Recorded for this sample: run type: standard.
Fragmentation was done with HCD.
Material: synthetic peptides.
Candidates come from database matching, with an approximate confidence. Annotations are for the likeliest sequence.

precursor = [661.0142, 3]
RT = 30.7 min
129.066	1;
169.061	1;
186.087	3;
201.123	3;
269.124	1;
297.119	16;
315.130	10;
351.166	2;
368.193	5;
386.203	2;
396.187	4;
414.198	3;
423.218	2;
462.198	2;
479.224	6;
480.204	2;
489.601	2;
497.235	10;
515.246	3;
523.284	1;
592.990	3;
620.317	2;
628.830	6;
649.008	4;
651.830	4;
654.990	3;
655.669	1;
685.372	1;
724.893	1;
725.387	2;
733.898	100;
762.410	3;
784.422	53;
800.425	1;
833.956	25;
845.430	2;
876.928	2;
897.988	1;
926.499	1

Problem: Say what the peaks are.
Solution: b2-H2O+ at 169.061; int GQ at 186.087; int VT at 201.123; b3-H2O+ at 297.119; b3+ at 315.130; a4+ at 386.203; b4-H2O+ at 396.187; b4+ at 414.198; y7++ at 423.218; b5-H2O+ at 497.235; b5+ at 515.246; y5+ at 620.317; y11++ at 628.830; y12++ at 685.372; y13-H2O++ at 724.893; b7+ at 725.387; y13++ at 733.898; y14++ at 784.422; y15++ at 833.956; y7+ at 845.430; y16++ at 897.988; y17++ at 926.499

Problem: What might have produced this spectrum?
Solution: EGQVTPLPRGTPQLC[Carbamidomethyl]TAR
Confidence in the match: secure, 99%

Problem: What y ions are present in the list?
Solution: y5, y7, y11, y12, y13, y14, y15, y16 and y17.

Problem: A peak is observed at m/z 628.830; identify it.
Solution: Identity of m/z 628.830: y11++ - the last 11 residues (PRGTPQLCTAR), charge 2+.

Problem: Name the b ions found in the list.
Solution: b3, b4, b5 and b7.

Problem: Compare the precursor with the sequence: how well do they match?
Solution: Calc. m/z 661.0143, error -0.2 ppm.